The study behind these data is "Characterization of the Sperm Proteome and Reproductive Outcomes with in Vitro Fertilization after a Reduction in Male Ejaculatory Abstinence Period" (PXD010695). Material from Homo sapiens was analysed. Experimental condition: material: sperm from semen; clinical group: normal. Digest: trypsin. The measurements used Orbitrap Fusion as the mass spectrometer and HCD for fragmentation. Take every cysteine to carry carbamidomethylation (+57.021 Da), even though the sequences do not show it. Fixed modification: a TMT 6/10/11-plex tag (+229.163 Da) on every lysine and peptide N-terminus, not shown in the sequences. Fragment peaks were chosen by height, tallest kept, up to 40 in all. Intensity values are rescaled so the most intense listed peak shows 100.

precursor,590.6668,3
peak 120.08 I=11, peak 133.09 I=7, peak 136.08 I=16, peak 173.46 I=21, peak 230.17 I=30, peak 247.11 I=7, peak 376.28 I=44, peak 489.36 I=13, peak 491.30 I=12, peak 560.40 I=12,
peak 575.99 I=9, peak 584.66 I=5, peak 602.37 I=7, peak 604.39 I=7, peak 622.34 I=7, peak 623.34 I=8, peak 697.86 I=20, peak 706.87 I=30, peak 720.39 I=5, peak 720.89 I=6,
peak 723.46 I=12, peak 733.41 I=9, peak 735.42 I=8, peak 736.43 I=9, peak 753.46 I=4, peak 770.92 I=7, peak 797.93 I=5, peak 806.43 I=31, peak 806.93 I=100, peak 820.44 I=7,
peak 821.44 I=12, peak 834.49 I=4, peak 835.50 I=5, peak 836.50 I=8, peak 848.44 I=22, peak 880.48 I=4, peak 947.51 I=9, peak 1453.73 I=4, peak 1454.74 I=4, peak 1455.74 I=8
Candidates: not identified